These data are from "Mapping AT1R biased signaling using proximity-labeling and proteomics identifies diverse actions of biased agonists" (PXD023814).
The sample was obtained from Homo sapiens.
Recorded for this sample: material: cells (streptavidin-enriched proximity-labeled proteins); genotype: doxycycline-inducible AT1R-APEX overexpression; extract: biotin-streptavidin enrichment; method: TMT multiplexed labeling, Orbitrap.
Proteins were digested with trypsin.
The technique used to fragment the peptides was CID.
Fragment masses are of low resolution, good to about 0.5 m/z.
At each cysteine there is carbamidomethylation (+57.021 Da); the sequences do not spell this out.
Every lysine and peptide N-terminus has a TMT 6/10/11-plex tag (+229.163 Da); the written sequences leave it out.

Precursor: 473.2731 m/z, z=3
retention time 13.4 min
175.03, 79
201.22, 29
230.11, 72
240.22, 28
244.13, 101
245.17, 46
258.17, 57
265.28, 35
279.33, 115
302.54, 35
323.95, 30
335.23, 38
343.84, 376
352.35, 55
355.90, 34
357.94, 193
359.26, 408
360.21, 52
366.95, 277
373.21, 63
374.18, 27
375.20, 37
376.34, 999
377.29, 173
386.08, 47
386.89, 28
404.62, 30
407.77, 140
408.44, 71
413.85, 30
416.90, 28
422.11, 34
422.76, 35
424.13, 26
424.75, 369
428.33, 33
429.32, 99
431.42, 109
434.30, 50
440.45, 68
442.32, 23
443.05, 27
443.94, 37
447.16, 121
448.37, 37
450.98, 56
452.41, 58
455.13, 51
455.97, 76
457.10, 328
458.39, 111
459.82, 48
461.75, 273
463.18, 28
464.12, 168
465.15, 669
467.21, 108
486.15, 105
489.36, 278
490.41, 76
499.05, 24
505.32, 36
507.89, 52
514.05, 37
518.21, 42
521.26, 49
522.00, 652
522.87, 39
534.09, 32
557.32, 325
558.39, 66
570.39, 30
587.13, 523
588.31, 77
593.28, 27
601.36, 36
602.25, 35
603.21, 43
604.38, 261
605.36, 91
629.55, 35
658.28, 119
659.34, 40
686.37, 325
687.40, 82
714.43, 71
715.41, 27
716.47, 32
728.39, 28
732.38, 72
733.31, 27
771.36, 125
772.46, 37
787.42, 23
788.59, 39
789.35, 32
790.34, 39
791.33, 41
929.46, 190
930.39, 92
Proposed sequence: NNVEQDLK (very high)
Mods: only the fixed ones; Theoretical neutral mass: 1416.7978 Da; Mass error: -0.3 ppm; Backbone bonds with an ion: 6 of 7; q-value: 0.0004; From protein: Epidermal growth factor receptor substrate 15 (EPS15, P42566); Position in protein: 350-357; Taxon: Homo sapiens
Fragment ions:
m/z 279.33: b(3)(2+)
m/z 343.84: b(4)(2+)
m/z 357.94: y(4)-H2O(2+)
m/z 359.26: y(1)-NH3
m/z 360.21: y(1)-NH3+i
m/z 366.95: y(4)(2+)
m/z 376.34: y(1)
m/z 377.29: y(1)+i
m/z 407.77: b(5)(2+)
m/z 431.42: y(5)(2+)
m/z 458.39: b(2)
m/z 465.15: b(6)(2+)
m/z 489.36: y(2)
m/z 490.41: y(2)+i
m/z 522.00: b(7)(2+)
m/z 557.32: b(3)
m/z 558.39: b(3)+i
m/z 604.38: y(3)
m/z 605.36: y(3)+i
m/z 686.37: b(4)
m/z 687.40: b(4)+i
m/z 732.38: y(4)
m/z 733.31: y(4)+i
m/z 929.46: b(6)
m/z 930.39: b(6)+i